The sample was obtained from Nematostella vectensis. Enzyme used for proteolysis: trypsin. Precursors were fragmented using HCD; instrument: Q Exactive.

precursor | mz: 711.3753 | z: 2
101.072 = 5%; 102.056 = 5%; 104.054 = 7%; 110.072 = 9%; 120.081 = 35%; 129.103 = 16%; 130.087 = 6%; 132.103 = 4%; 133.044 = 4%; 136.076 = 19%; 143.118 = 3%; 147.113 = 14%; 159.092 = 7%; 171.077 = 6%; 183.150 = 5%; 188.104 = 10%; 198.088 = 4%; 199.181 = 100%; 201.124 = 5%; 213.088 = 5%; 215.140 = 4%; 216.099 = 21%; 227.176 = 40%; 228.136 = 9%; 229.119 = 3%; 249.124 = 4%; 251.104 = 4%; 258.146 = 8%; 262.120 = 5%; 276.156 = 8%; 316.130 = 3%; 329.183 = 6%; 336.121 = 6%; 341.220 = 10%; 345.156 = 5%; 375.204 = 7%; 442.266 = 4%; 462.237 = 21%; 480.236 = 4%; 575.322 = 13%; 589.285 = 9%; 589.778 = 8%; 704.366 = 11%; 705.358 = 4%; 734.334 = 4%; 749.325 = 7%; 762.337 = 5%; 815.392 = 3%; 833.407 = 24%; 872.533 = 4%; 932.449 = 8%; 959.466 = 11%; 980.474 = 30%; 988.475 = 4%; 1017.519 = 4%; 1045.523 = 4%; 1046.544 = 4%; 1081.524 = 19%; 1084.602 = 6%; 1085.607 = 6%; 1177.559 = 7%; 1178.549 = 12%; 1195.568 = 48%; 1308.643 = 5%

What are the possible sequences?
{"LLNTFEELWEK": "99%"}

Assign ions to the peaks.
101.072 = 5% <unassigned>; 102.056 = 5% <E immonium>; 104.054 = 7% <unassigned>; 110.072 = 9% <unassigned>; 120.081 = 35% <F immonium>; 129.103 = 16% <y1-18>; 130.087 = 6% <y1-17>; 132.103 = 4% <unassigned>; 133.044 = 4% <unassigned>; 136.076 = 19% <unassigned>; 143.118 = 3% <unassigned>; 147.113 = 14% <y1>; 159.092 = 7% <W immonium>; 171.077 = 6% <unassigned>; 183.150 = 5% <unassigned>; 188.104 = 10% <NT-28 internal>; 198.088 = 4% <NT-18 internal>; 199.181 = 100% <a2>; 201.124 = 5% <unassigned>; 213.088 = 5% <unassigned>; 215.140 = 4% <unassigned>; 216.099 = 21% <NT internal>; 227.176 = 40% <b2>; 228.136 = 9% <LN internal>; 229.119 = 3% <unassigned>; 249.124 = 4% <TF internal>; 251.104 = 4% <unassigned>; 258.146 = 8% <y2-18>; 262.120 = 5% <unassigned>; 276.156 = 8% <y2>; 316.130 = 3% <WE internal>; 329.183 = 6% <LNT internal>; 336.121 = 6% <unassigned>; 341.220 = 10% <b3>; 345.156 = 5% <unassigned>; 375.204 = 7% <unassigned>; 442.266 = 4% <b4>; 462.237 = 21% <y3>; 480.236 = 4% <unassigned>; 575.322 = 13% <y4>; 589.285 = 9% <y9-18(2+)>; 589.778 = 8% <y9-17(2+)>; 704.366 = 11% <y5>; 705.358 = 4% <unassigned>; 734.334 = 4% <unassigned>; 749.325 = 7% <unassigned>; 762.337 = 5% <unassigned>; 815.392 = 3% <y6-18>; 833.407 = 24% <y6>; 872.533 = 4% <unassigned>; 932.449 = 8% <unassigned>; 959.466 = 11% <unassigned>; 980.474 = 30% <y7>; 988.475 = 4% <unassigned>; 1017.519 = 4% <unassigned>; 1045.523 = 4% <unassigned>; 1046.544 = 4% <unassigned>; 1081.524 = 19% <y8>; 1084.602 = 6% <unassigned>; 1085.607 = 6% <unassigned>; 1177.559 = 7% <y9-18>; 1178.549 = 12% <y9-17>; 1195.568 = 48% <y9>; 1308.643 = 5% <y10>